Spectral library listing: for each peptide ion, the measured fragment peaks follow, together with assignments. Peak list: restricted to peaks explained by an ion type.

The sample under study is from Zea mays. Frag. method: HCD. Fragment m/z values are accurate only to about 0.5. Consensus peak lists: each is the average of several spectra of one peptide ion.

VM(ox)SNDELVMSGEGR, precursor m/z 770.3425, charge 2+
[175.1:18] y1
[229.1:27] b2-18
[232.2:19] y2
[247.2:26] b2
[418.4:25] y4
[505.3:43] y5
[618.4:23] y6-18
[636.4:87] y6
[637.4:21] y6 13C
[735.4:65] y7
[736.5:22] y7 13C
[848.5:43] y8
[849.5:17] y8 13C
[977.5:34] y9
[978.7:18] y9 13C
[1092.6:22] y10
[1094.6:22] a10
[1206.6:24] y11
[1293.7:100] y12
[1294.7:45] y12 13C
Match confidence: 99%

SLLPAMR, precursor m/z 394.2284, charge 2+
[288.2:3] y2-18
[377.2:20] y3
[474.3:100] y4
[587.3:23] y5
Match confidence: 98%

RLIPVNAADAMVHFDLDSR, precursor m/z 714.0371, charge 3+
[129.2:28] a1
[136.1:21] b2^2
[175.2:18] y1
[262.2:100] y2
[347.3:14] b6^2
[383.2:45] b7^2
[445.4:38] y7^2
[475.9:14] b9^2
[490.3:16] y4
[511.4:17] b10^2
[595.9:18] y10^2
[605.4:34] y5
[693.5:25] b6
[752.5:47] y6
[753.5:16] y6 13C
[889.5:84] y7
[890.6:27] y7 13C
[940.3:61] b17^2
[950.6:51] b9
[951.7:16] b9 13C
[988.6:31] y8
[1021.7:34] b10
[1152.7:35] b11
[1251.7:37] b12
[1252.7:18] b12 13C
Match confidence: 99%